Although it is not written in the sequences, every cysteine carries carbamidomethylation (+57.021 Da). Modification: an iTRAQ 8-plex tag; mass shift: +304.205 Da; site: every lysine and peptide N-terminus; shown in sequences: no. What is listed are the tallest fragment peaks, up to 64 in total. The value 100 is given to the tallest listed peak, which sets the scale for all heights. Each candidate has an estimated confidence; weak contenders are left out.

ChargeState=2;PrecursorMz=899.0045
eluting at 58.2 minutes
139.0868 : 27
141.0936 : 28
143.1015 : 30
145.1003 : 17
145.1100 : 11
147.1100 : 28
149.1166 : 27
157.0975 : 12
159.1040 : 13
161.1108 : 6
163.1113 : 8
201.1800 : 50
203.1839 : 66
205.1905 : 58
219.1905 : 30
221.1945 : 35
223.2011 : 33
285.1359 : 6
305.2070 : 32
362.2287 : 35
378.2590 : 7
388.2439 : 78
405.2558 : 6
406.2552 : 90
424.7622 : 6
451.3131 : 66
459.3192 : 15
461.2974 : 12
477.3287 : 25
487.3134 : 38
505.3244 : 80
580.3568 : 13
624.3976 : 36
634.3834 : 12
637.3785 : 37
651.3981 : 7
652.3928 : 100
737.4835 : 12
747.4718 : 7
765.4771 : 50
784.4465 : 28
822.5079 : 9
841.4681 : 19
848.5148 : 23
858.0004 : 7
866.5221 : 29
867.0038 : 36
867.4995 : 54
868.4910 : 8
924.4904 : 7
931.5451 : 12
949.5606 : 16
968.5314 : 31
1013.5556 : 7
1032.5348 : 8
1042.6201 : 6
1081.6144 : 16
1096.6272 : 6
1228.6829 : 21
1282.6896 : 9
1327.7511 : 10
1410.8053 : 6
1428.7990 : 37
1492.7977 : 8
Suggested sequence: TVFLTM(ox)FGEK - high
Molecular formula: C69[13C]14H133N17[15N]2O22S
Theoretical neutral mass: 1796.0004 Da
Mass error: -3.3 ppm
Intensity explained: 52%
Backbone bonds with an ion: 9 of 9
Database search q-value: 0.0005
Cleavage: one end was not made by the enzyme
Order taken from the database: none
Peak annotations:
| m/z | ion |
|---|---|
| 451.3131 | y1 |
| 580.3568 | y2 |
| 637.3785 | y3 |
| 784.4465 | y4 |
| 1032.5348 | y6 |
| 406.2552 | b1 |
| 505.3244 | b2 |
| 652.3928 | b3 |
| 765.4771 | b4 |
| 866.5221 | b5 |
| 1013.5556 | b6 |
| 968.5314 | y6-CH4SO |
| 1081.6144 | y7-CH4SO |
| 1228.6829 | y8-CH4SO |
| 1327.7511 | y9-CH4SO |
| 487.3134 | b2-H2O |
| 634.3834 | b3-H2O |
| 747.4718 | b4-H2O |
| 848.5148 | b5-H2O |
| 949.5606 | b6-CH4SO |
| 1096.6272 | b7-CH4SO |
| 1282.6896 | b9-CH4SO |
| 378.2590 | a1 |
| 477.3287 | a2 |
| 624.3976 | a3 |
| 737.4835 | a4 |
| 867.0038 | prec-CH4SO^2 |
| 867.4995 | prec-CH4SO^2+i |

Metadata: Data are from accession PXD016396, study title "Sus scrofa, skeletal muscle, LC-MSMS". This one is from Sus scrofa domesticus. Conditions of this sample: run type: fraction series; strain: Duroc x Landrace x Large White crossbred; material: longissimus dorsi skeletal muscle; multiplexed diets: control (1.31% lysine), lysine deficiency (0.83% lysine), lysine rescue, pooled reference; fraction: 10. The peptides come from proteins digested with trypsin. The mass spectrometer used was Orbitrap Fusion, with HCD as the fragmentation method.